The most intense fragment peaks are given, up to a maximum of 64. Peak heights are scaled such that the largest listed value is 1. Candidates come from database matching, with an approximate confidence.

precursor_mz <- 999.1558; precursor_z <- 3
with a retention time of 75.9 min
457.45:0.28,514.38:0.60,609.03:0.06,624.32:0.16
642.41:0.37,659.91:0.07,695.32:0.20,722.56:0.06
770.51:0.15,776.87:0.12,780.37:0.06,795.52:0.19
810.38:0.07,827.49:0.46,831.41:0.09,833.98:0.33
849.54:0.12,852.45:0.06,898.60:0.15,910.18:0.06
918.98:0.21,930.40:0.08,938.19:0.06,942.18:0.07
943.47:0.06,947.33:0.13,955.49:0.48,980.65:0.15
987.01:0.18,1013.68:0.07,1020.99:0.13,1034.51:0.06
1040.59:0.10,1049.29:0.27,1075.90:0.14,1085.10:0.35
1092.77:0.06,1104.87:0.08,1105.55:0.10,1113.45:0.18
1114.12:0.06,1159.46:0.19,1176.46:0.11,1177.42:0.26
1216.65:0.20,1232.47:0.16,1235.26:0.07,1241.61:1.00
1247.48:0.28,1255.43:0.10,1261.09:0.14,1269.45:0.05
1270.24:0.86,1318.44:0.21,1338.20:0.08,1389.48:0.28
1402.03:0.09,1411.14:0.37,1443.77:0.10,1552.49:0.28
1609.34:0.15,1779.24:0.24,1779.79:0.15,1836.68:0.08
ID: GPGQQGPGGLGGAAAAAAYGGLGGFGAGQQGPGQR, very high, 99%
Elemental formula: C127H195N43O42
Theoretical neutral mass: 2994.4445 Da
Mass error: +0.4 ppm
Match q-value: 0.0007
Precursor neutral mass: 2994.446 Da
What each peak is: b(30)++ = 1241.61, b(31)++ = 1270.24, y(5) = 514.38, y(10) = 955.49, y(8) = 827.49, y(6) = 642.41, b(34)++ = 1411.14, b(27)++ = 1085.10, b(21)++ = 833.98, b(18) = 1389.48, y(4) = 457.45, b(16) = 1247.48, b(29)++ = 1177.42, b(23)++ = 918.98, b(17) or b(32)++ = 1318.44, b(18)++ = 695.32, y(13) = 1216.65, y(12) or y(27)++ = 1159.46, b(28)++ = 1113.45, y(6)-H2O or b(16)++ = 624.32, y(9) = 898.60, b(22) = 1779.79, y(7) = 770.51, b(31)-H2O++ = 1261.09, b(25)++ = 1020.99, b(24)++ = 947.33, b(19)++ = 776.87, b(10) = 849.54, b(15) = 1176.46, b(26)-H2O++ = 1040.59, y(16) = 1443.77, b(14) = 1105.55, b(10)-H2O = 831.41, b(33)-H2O++ = 1338.20, b(23) = 1836.68, y(8)-NH3 = 810.38, b(17)++ = 659.91, y(13)++ = 609.03, y(16)++ = 722.56, b(13) = 1034.51

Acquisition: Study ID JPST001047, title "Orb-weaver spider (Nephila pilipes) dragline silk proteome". The sample was obtained from Nephila pilipes. Proteomic characterisation of dragline silk from the orb-weaver spider Nephila pilipes. Three silk samples were each analysed in three repeated injections; there are no experimental groups. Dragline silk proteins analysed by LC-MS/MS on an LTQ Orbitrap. Experimental condition: material: dragline silk. The sample was digested using trypsin. Acquisition was done on LTQ Orbitrap. Expect fragment mass errors of up to 0.5 m/z.